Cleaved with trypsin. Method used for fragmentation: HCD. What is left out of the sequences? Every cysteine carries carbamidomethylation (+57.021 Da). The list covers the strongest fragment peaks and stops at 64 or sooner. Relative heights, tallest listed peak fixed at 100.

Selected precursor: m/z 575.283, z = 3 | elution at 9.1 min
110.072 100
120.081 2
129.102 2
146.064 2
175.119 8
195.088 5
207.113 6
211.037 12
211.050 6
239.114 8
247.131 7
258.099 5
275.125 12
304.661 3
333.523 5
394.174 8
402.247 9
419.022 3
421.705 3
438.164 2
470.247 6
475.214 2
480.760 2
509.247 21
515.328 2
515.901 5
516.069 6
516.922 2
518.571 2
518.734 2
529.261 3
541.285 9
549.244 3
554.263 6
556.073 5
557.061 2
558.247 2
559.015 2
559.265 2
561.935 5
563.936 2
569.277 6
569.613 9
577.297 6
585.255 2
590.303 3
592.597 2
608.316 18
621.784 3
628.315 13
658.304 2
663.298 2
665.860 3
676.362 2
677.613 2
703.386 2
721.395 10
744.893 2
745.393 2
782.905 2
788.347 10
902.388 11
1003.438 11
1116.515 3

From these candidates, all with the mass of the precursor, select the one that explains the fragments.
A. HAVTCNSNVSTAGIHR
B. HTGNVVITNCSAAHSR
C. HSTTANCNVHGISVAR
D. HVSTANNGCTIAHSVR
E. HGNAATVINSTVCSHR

Candidate B. The number of matched b and y ions is 3 for A, 13 for B, 1 for C, 1 for D and 3 for E.

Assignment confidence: 0.99
Peak annotations:
110.072,imm. H
175.119,y1
239.114,b2
304.661,b6²⁺
470.247,y4
509.247,b5
541.285,y5
569.277,parent-H2O³⁺
569.613,parent-NH3³⁺
590.303,b6-H2O
608.316,b6
628.315,y6
703.386,b7-H2O
721.395,b7
788.347,y7
902.388,y8
1003.438,y9
1116.515,y10